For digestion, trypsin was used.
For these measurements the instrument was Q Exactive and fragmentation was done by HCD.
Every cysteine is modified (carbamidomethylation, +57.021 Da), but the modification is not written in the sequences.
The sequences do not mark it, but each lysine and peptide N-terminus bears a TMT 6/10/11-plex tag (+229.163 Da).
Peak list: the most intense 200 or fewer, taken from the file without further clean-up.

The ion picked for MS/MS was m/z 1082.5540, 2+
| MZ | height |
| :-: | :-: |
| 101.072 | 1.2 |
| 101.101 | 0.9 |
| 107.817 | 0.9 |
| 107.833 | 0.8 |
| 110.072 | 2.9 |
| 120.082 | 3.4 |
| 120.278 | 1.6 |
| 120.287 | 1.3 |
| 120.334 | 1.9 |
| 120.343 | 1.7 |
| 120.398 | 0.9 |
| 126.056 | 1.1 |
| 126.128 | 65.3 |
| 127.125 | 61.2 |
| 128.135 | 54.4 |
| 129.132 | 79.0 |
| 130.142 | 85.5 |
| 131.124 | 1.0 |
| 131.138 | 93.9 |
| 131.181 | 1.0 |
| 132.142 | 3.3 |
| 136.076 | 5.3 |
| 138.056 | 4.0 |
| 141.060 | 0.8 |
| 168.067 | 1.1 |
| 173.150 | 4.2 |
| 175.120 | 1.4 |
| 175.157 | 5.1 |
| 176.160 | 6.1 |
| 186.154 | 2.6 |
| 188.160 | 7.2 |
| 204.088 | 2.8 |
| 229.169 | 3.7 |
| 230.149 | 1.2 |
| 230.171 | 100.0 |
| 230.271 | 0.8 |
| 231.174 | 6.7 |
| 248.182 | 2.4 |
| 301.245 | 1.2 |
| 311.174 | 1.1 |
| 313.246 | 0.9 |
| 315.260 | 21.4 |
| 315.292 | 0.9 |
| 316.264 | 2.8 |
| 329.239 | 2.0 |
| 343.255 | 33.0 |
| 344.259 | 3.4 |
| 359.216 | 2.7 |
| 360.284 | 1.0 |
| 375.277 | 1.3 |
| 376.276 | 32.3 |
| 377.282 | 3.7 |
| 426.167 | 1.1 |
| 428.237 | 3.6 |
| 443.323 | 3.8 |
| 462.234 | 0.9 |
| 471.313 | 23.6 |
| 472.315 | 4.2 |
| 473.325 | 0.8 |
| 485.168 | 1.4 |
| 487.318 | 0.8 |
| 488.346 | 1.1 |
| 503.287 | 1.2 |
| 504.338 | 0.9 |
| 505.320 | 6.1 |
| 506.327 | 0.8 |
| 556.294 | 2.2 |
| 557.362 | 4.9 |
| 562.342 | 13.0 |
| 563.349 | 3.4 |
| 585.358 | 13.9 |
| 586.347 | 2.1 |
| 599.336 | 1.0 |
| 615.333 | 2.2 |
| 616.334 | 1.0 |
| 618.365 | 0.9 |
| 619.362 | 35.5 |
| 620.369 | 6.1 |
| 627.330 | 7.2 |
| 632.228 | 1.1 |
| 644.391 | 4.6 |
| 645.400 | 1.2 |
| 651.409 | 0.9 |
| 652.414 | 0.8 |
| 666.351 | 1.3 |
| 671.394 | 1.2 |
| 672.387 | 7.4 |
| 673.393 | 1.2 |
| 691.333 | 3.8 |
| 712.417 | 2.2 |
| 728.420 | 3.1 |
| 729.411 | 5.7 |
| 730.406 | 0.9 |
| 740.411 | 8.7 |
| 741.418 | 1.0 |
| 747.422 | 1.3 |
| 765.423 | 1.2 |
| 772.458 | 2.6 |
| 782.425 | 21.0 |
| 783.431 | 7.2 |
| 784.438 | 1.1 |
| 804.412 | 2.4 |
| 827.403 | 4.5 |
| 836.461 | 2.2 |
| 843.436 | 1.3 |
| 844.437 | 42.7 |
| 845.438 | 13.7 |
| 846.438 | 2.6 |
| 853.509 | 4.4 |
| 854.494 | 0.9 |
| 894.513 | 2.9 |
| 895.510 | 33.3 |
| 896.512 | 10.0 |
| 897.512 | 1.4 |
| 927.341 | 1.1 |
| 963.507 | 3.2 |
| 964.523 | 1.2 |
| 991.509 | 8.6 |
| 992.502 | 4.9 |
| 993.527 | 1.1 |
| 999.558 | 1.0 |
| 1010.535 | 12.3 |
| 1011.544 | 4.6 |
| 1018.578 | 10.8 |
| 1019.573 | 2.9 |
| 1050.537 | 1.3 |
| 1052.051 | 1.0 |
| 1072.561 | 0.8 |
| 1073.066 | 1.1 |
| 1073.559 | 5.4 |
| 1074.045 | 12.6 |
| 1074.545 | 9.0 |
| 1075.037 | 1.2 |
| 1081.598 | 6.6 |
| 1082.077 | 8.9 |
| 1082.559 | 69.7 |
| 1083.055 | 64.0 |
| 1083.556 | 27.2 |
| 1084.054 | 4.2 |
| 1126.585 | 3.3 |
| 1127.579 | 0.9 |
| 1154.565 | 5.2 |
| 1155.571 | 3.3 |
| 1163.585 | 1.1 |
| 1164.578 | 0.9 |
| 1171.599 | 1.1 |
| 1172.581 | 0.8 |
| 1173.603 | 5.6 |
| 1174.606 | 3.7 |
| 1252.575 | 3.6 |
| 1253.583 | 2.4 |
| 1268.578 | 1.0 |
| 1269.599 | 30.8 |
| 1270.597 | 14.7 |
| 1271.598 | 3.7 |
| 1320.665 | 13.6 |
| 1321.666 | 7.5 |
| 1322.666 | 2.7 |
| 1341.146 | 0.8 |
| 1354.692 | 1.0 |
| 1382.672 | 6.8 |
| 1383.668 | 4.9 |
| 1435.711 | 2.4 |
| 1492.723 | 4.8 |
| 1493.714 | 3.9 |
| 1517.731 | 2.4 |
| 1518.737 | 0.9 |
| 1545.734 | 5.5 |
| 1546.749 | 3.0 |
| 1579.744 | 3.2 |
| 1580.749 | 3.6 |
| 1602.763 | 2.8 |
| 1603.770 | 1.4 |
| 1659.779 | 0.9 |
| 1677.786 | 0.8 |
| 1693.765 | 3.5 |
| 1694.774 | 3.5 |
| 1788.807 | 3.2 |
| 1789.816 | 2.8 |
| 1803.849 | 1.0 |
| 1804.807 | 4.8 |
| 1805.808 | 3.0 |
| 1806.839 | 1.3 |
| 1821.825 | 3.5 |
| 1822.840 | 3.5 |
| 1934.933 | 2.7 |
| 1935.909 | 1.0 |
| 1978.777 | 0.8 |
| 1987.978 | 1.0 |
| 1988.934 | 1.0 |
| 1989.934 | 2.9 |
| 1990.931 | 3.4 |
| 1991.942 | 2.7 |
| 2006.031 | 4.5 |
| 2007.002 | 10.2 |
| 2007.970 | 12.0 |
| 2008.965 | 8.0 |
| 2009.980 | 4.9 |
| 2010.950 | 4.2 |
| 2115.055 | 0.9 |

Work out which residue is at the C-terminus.
Lysine, K.

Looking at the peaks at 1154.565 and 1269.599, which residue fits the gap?
The observed gap, 115.034, agrees with the residue mass of aspartate (D), 115.027.

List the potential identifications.
1) IQNSGDFYDLYGGEK: firm, 99%

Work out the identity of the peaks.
[(376.276, "y1"), (505.320, "y2"), (562.342, "y3"), (619.362, "y4"), (782.425, "y5"), (895.510, "y6"), (1010.535, "y7"), (1173.603, "y8"), (1320.665, "y9"), (1435.711, "y10"), (1492.723, "y11"), (1579.744, "y12"), (1821.825, "y14"), (343.255, "b1"), (471.313, "b2"), (585.358, "b3"), (672.387, "b4"), (729.411, "b5"), (844.437, "b6"), (991.509, "b7"), (1154.565, "b8"), (1269.599, "b9"), (1382.672, "b10"), (1545.734, "b11"), (1602.763, "b12"), (1659.779, "b13"), (1788.807, "b14"), (1803.849, "y14-H2O"), (1804.807, "y14-NH3"), (827.403, "b6-NH3"), (1252.575, "b9-NH3"), (315.260, "a1"), (443.323, "a2"), (557.362, "a3"), (644.391, "a4"), (963.507, "a7"), (1354.692, "a10"), (1073.559, "prec-H2O(2+)"), (1074.045, "prec-NH3(2+)"), (1082.559, "prec(2+)"), (426.167, "int DFY"), (101.072, "imm Q"), (120.082, "imm F"), (136.076, "imm Y"), (230.171, "whole tag"), (126.128, "reporter ion"), (127.125, "reporter ion"), (128.135, "reporter ion"), (129.132, "reporter ion"), (130.142, "reporter ion"), (131.138, "reporter ion"), (132.142, "reporter ion isotope"), (231.174, "whole tag isotope"), (316.264, "a1 isotope"), (344.259, "b1 isotope"), (377.282, "y1 isotope"), (472.315, "b2 isotope"), (506.327, "y2 isotope"), (563.349, "y3 isotope"), (620.369, "y4 isotope"), (645.400, "a4 isotope"), (673.393, "b4 isotope"), (783.431, "y5 isotope"), (784.438, "y5 2nd isotope"), (845.438, "b6 isotope"), (846.438, "b6 2nd isotope"), (896.512, "y6 isotope"), (897.512, "y6 2nd isotope"), (1011.544, "y7 isotope"), (1074.545, "prec-NH3(2+) isotope"), (1075.037, "prec-NH3(2+) 2nd isotope"), (1083.055, "prec(2+) isotope"), (1083.556, "prec(2+) 2nd isotope"), (1084.054, "prec(2+) 3rd isotope"), (1155.571, "b8 isotope"), (1174.606, "y8 isotope"), (1253.583, "b9-NH3 isotope"), (1270.597, "b9 isotope"), (1271.598, "b9 2nd isotope"), (1321.666, "y9 isotope"), (1322.666, "y9 2nd isotope"), (1383.668, "b10 isotope"), (1493.714, "y11 isotope"), (1546.749, "b11 isotope"), (1580.749, "y12 isotope"), (1603.770, "b12 isotope"), (1789.816, "b14 isotope"), (1805.808, "y14-NH3 isotope"), (1822.840, "y14 isotope")]

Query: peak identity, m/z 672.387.
Ion: b4. m/z: 672.387. Corresponds to the first 4 residues (IQNS), charge 1+.

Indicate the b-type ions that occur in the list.
b1, b2, b3, b4, b5, b6, b7, b8, b9, b10, b11, b12, b13 and b14.

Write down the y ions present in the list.
y1, y2, y3, y4, y5, y6, y7, y8, y9, y10, y11, y12 and y14.